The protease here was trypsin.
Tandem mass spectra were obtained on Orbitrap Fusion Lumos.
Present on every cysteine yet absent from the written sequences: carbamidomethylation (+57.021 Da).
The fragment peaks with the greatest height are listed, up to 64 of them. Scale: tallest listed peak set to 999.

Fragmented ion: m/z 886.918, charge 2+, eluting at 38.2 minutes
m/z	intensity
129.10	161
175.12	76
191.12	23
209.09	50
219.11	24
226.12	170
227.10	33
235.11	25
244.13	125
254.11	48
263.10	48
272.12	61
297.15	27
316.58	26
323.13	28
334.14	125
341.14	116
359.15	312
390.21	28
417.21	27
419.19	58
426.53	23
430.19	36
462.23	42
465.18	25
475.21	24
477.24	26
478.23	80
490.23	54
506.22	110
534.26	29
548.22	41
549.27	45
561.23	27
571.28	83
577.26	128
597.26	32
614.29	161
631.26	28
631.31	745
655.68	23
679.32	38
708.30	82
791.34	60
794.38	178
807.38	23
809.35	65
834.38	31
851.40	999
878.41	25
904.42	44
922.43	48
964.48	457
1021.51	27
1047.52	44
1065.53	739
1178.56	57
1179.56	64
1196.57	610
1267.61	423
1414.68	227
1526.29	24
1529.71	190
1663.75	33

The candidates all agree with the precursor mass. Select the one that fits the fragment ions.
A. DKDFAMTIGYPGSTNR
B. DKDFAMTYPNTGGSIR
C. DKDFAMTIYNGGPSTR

Option A.

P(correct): 0.99
Fragment matches: 175.12: y(1), 191.12: int. FA-28, 219.11: int. FA, 226.12: b(2)-18, 227.10: b(2)-17, 235.11: int. DF-28, 244.13: b(2), 263.10: int. DF, 334.14: int. DFA, 341.14: b(3)-18, 359.15: b(3), 390.21: y(3), 462.23: int. KDFA, 465.18: int. DFAM, 477.24: y(4), 478.23: a(4), 490.23: b(9)(2+), 506.22: b(4), 534.26: y(5), 549.27: a(5), 577.26: b(5), 614.29: y(6)-17, 631.31: y(6), 708.30: b(6), 791.34: b(7)-18, 794.38: y(7), 809.35: b(7), 851.40: y(8), 904.42: b(8)-18, 922.43: b(8), 964.48: y(9), 1047.52: y(10)-18, 1065.53: y(10), 1178.56: y(11)-18, 1179.56: y(11)-18 isotope, 1196.57: y(11), 1267.61: y(12), 1414.68: y(13), 1529.71: y(14)